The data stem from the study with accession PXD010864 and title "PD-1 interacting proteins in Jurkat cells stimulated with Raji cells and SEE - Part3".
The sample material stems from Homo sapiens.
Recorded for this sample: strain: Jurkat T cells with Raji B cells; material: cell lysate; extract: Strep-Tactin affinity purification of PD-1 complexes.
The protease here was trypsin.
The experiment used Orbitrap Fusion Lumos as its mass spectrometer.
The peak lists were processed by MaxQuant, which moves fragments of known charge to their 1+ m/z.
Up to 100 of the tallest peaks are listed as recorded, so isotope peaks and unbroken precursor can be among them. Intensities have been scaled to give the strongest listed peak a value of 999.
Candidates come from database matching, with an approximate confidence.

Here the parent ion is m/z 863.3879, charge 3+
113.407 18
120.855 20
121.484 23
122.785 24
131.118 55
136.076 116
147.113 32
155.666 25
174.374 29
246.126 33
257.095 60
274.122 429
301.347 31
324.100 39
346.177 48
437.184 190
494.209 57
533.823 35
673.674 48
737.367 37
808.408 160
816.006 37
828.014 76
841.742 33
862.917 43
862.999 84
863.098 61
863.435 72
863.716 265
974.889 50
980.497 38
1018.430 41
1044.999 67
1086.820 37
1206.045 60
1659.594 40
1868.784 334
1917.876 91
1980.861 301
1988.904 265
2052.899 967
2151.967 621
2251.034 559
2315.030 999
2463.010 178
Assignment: LC(+57.02)YVALDFEQEM(+15.99)ATAASSSSLEK with a sodium ion in place of a proton (+21.982 Da); the site is not settled
Assignment confidence: about even, 40%
Lower-ranked matches: other, about even, 60%
Observed mass: 2587.142 Da
Annotated peaks: y21+ 2315.030, y19+ 2052.899, y20+ 2151.967, y21-CH4SO+ 2251.034, b2+ 274.122, y17+ 1868.784, y19-CH4SO+ 1988.904, b3+ 437.184, y8+ 808.408, imm(Y) 136.076, y18-CH4SO+ 1917.876, int(C(+57.02)YVA) 494.209, int(C(+57.02)Y) 324.100, y7+ 737.367, a2+ 246.126, y1+ 147.113